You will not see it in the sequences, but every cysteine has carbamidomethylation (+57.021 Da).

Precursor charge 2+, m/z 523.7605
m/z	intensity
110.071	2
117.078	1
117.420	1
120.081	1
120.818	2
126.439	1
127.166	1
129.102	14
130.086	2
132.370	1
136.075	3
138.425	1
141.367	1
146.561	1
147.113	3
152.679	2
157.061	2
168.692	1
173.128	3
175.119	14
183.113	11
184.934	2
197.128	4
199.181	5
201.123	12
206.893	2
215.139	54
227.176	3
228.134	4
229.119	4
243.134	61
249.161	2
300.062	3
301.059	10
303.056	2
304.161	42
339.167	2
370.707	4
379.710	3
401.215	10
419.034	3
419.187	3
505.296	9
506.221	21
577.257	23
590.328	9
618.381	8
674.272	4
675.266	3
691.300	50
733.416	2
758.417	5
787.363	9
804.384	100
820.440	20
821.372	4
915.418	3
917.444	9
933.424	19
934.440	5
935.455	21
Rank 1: LELNASDER - 0.99
Formula: C42H71N13O18
Calculated monoisotopic mass: 1045.5040 Da
Error: +2.3 ppm
From protein: Replication factor C subunit 4 (RFC4, P35249)
Protein positions: 106-114
Measured neutral mass: 1045.506 Da
Residues whose order the peaks leave open: none
Annotation:
| m/z | ion |
|---|---|
| 175.119 | y1+ |
| 215.139 | a2+ |
| 228.134 | int LN |
| 243.134 | b2+ |
| 304.161 | y2+ |
| 419.187 | y3+ |
| 506.221 | y4+ |
| 577.257 | y5+ |
| 674.272 | y6-NH3+ |
| 691.300 | y6+ |
| 787.363 | y7-NH3+ |
| 804.384 | y7+ |
| 915.418 | y8-H2O+ |
| 933.424 | y8+ |

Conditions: Sample from Homo sapiens. Frag. method: HCD.